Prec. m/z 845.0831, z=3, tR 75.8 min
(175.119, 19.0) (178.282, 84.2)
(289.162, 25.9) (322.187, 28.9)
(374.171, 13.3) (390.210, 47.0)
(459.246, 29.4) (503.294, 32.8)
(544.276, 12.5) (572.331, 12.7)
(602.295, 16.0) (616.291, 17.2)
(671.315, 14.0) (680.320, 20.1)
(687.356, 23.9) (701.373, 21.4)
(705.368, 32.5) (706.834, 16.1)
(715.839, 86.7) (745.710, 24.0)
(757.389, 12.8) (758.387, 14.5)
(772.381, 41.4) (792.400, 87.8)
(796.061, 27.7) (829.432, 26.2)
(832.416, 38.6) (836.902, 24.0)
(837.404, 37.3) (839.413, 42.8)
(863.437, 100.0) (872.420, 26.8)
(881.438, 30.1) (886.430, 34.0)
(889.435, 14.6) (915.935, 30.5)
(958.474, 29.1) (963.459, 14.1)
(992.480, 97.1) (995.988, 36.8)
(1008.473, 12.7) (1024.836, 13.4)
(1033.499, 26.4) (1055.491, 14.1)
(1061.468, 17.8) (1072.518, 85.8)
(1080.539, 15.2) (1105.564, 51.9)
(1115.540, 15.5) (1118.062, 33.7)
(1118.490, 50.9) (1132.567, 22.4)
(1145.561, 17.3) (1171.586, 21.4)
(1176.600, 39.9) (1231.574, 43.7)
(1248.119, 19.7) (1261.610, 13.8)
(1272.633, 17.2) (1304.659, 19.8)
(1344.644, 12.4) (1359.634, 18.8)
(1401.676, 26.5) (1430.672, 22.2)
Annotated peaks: 175.119 is y1 +R; 322.187 is y2 +F; 459.246 is y3 +H; 572.331 is y4 +L; 701.373 is y5 +E; 829.432 is y6 +Q; 958.474 is y7 +E; 1072.518 is y8 +N; 1171.586 is y9 +V; 1272.633 is y10 +T; 1401.676 is y11 +E; 1080.539 is y18 2+; 796.061 is y20 3+ +PE; 374.171 is b3 +FPE; 544.276 is b5 +GI; 757.389 is b7 +NV; 886.430 is b8 +E; 1033.499 is b9 +F; 1132.567 is b10 +V; 1261.610 is b11 +E; 1055.491 is y8-NH3; 1115.540 is b10-NH3; 1344.644 is b12-H2O; 839.413 is p-NH3 3+
Call: FPEGINVEFVETVNEQELHFR [near certain]
Formula: C115H169N29O36; Intensity explained: 29%; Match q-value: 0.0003; Taxon: Bacillus subtilis; Order not shown by the fragments: P2-E3, G4-I5, N6-V7

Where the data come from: Organism(s): Bacillus subtilis subsp. subtilis str. 168. Sample conditions: strain: 168; material: cells, soluble proteome; treatment: in-cell crosslinking with DSSO; extract: crosslinked peptides enriched by cation exchange and size exclusion chromatography. The sample was digested using trypsin. Spectrometer: Orbitrap Fusion Lumos.